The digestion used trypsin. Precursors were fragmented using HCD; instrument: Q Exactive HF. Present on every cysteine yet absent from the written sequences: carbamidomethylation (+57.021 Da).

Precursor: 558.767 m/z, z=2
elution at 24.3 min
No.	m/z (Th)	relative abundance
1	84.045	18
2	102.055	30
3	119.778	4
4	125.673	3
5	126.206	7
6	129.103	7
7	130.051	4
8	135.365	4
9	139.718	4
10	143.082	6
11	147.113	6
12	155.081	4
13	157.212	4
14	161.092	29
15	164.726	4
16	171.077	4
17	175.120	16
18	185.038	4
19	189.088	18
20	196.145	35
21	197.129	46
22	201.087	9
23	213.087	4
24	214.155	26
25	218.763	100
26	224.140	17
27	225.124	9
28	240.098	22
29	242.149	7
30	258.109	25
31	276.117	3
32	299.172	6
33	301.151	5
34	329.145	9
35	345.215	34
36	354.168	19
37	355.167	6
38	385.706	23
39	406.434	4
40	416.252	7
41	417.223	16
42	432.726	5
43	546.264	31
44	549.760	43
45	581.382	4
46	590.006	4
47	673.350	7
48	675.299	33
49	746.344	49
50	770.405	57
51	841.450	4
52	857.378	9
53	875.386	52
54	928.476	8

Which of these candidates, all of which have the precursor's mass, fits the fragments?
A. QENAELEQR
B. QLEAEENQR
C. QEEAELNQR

B: QLEAEENQR. Matching b and y ions: 2 for A, 7 for B and 3 for C.

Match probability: 99%
Ions assigned: {"175.120": "y1", "417.223": "y3", "546.264": "y4", "675.299": "y5", "746.344": "y6", "875.386": "y7", "242.149": "b2", "329.145": "y5-H2O^2", "857.378": "y7-H2O", "224.140": "b2-H2O", "225.124": "b2-NH3", "354.168": "b3-NH3", "214.155": "a2", "549.760": "precursor-H2O^2", "84.045": "Imm-E-H2O", "102.055": "Imm-E"}